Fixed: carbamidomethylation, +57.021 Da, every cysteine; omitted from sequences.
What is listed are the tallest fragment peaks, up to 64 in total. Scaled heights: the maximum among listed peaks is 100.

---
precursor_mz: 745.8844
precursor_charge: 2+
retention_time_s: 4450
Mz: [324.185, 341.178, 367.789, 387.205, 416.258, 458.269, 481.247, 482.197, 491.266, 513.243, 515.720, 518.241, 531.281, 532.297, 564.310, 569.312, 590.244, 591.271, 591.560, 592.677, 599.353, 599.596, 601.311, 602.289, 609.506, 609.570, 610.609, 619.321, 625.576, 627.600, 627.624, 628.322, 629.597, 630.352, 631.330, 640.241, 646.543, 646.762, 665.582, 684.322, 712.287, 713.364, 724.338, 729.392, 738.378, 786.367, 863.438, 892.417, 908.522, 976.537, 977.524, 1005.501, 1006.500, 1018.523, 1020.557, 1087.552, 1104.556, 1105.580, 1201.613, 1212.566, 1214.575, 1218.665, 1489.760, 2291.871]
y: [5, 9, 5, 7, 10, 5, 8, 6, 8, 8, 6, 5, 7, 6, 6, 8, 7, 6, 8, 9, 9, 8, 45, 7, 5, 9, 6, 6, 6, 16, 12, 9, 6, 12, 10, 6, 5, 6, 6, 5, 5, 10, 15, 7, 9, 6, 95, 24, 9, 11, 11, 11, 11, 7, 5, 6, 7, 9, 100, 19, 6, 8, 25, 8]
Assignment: AAFPVLDM[+15.9949]VDLQR
Estimated probability: 99%
Mods: oxidation on M8 | Formula: C66H107N17O20S | Mass error: -3.8 ppm | Intensity explained: 34% | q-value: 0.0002 | Neutral mass: 1489.754 Da
Matched peaks:
y10	1201.613
y10++	601.311
y7	892.417
y5	630.352
y8 iso1	1006.500
y8	1005.501
y3	416.258
b6	599.353
y10-CH4SO++	569.312
y4	531.281
y9	1104.556
b4	387.205
y9-NH3	1087.552

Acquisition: Taxon: Bos taurus. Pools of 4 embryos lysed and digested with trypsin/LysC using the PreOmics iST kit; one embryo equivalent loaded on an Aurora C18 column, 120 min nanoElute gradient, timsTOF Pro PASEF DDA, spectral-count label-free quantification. Protein digestion was performed with trypsin. Acquired on timsTOF.